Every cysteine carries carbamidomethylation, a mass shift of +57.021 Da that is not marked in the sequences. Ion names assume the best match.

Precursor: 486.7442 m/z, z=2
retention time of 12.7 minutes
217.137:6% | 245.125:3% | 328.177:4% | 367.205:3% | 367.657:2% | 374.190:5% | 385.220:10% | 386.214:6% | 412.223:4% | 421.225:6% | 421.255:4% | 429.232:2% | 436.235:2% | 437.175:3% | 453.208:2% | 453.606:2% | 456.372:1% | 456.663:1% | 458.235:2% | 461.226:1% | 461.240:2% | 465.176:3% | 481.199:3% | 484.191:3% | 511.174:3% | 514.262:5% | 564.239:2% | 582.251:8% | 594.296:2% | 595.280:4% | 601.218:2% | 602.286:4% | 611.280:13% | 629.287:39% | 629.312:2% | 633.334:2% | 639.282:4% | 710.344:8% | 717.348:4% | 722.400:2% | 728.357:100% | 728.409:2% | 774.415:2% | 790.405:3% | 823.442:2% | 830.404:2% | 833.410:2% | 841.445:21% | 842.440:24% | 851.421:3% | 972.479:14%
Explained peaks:
y3 +HTK	385.22
y4 +E	514.26
y5 +D	629.29
y6 +V	728.36
y7 +L	841.45
y7++	421.23
y3-H2O	367.21
y5-H2O	611.28
y6-H2O	710.34
y7-H2O++	412.22
a2	217.14
prec	972.48
Best candidate: MLVDEHTK
Confidence: 0.99
Mods: none
Monoisotopic mass: 971.4746 Da
Intensity explained: 64%
Residues the ladder does not order: H6-K8

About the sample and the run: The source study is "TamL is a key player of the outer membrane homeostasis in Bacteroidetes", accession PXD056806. The sample originates from Flavobacterium johnsoniae. Conditions of this sample: medium: CYE medium. For digestion, trypsin was used. The experiment used timsTOF Pro as its mass spectrometer.